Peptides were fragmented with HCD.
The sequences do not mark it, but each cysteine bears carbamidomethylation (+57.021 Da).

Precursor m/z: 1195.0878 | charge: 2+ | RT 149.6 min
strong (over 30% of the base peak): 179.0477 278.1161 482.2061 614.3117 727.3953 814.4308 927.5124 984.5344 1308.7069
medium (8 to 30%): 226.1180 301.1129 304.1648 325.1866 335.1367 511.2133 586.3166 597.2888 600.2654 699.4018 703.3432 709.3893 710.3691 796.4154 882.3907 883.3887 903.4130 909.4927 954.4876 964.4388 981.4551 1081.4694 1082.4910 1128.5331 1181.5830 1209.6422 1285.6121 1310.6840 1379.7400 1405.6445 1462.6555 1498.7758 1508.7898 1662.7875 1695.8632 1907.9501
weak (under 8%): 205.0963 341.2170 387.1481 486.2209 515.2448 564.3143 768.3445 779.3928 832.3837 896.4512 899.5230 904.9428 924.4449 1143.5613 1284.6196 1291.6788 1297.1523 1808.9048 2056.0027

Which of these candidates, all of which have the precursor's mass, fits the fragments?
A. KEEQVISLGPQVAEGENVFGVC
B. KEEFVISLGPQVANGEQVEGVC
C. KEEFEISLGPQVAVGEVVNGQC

KEEQVISLGPQVAEGENVFGVC, candidate A. b and y ions matched to peaks: 22 for A, 3 for B and 1 for C.

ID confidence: firm
Peak labels: 179.0477 y1 | 278.1161 y2 | 335.1367 y3 | 482.2061 y4 | 1081.4694 y10 | 1405.6445 y13 | 1462.6555 y14 | 1662.7875 y16 | 515.2448 b4 | 614.3117 b5 | 727.3953 b6 | 814.4308 b7 | 927.5124 b8 | 984.5344 b9 | 1209.6422 b11 | 1308.7069 b12 | 1379.7400 b13 | 1508.7898 b14 | 1808.9048 b17 | 904.9428 b17^2 | 1907.9501 b18 | 954.4876 b18^2 | 597.2888 b5-NH3 | 709.3893 b6-H2O | 710.3691 b6-NH3 | 796.4154 b7-H2O | 909.4927 b8-H2O | 1291.6788 b12-NH3 | 586.3166 a5 | 699.4018 a6 | 899.5230 a8 | 205.0963 FG internal | 226.1180 PQ internal | 301.1129 GEN internal | 304.1648 VFG internal | 325.1866 PQV internal | 341.2170 QVI internal | 387.1481 EEQ internal | 486.2209 EEQV internal